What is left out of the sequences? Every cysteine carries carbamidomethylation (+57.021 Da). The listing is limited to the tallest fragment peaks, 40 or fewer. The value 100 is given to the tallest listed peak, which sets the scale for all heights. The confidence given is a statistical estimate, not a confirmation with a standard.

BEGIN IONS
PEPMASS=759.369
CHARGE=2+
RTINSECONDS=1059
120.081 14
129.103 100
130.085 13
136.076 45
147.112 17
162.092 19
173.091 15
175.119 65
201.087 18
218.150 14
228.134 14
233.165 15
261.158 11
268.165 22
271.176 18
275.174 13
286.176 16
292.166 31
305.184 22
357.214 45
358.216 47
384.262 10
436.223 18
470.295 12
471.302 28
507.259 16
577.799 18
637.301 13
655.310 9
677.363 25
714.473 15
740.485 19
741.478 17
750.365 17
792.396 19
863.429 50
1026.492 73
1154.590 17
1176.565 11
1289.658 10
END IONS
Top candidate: EAYKYADGLAMSAK - secure
Chemical formula: C67H104N16O22S; Matched intensity: 57%; Cleavages seen: 11 of 13; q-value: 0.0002; Source protein: Tryptophanase (tnaA, Q9KN05); Protein positions: 256-269; Taxon: Vibrio cholerae; Measured neutral mass: 1516.723 Da
Marked peaks: y1-H2O at 129.10 | y1-NH3 at 130.09 | imm Y at 136.08 | y1 at 147.11 | a2 at 173.09 | b2 at 201.09 | y2 at 218.15 | internal-YK at 292.17 | y3 at 305.18 | y4 at 436.22 | y5 at 507.26 | y11 2+ at 577.80 | b5-H2O at 637.30 | b5 at 655.31 | y7 at 677.36 | precursor-H2O 2+ at 750.37 | y8 at 792.40 | y9 at 863.43 | y10 at 1026.49 | y11 at 1154.59

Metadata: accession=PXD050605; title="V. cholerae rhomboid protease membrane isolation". Taxonomy: Vibrio cholerae O1 biovar El Tor str. N16961. Recorded for this sample: strain: N16961; material: membrane fraction; fraction: gel band 10. Digestion was done with trypsin. The mass spectrometer was Orbitrap Fusion Lumos.